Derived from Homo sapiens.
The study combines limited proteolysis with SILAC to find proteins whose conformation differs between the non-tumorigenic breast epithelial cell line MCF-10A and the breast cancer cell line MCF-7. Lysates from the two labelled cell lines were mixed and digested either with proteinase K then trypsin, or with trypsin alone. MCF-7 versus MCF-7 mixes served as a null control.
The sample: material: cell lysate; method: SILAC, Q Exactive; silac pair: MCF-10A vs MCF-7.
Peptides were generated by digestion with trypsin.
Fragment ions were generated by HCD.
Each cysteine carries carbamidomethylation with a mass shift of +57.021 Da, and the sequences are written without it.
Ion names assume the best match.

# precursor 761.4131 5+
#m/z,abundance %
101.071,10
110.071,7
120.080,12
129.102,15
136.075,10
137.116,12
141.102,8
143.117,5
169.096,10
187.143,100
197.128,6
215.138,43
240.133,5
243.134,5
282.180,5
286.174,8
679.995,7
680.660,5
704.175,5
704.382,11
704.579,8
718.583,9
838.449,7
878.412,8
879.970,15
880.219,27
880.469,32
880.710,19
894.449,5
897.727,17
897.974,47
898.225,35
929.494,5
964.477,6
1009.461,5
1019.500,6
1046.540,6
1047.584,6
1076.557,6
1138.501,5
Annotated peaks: 878.412 (y_8), 1009.461 (y_9 +M), 1138.501 (y_10 +E), 704.175 (y_31^5), 215.138 (b_2 +TI), 286.174 (b_3 +A), 129.102 (y_1-H2O), 197.128 (b_2-H2O), 187.143 (a_2), 240.133 (internal APA), 282.180 (internal IAP), 101.071 (Q immonium), 704.382 (y_31^5 13C), 704.579 (y_31^5 13C2)
Peptide call: TIAPALVSKKLNVTEQEKIDKLMIEMDGTENKSK isolated at M+1 0.60; else none of these 0.40
Measured neutral mass: 3802.029 Da (M+1 peak)